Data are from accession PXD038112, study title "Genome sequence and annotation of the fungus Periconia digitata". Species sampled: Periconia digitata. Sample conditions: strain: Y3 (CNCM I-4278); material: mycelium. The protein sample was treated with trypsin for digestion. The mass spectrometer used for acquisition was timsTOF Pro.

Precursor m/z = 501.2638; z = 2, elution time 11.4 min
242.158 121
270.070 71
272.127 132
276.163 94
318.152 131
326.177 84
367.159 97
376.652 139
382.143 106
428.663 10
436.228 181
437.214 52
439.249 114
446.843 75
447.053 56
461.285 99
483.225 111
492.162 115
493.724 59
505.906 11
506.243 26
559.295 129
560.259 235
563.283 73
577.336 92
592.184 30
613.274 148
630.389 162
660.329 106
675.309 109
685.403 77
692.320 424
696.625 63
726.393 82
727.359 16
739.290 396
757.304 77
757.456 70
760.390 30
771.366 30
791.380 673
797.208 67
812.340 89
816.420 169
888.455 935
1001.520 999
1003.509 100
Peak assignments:
mz,ion
276.16,y2
563.28,y5
692.32,y6
791.38,y7
888.46,y8
439.25,b4
1001.52,p
Proposed peptides:
1. LPVEGTETR | very likely, 95%
Formula: C42H72N12O16 | Calculated mass: 1000.5189 Da | Precursor error: -5.9 ppm | Matched intensity: 46% | Bond coverage: 5 of 8 | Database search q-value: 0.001 | From protein: COP9 signalosome complex subunit 5 (PDIGIT_LOCUS5421, A0A9W4UDN2) | Location: 94-102 | Taxon: Periconia digitata | Stretches of unproven order: G5-E7, T8-R9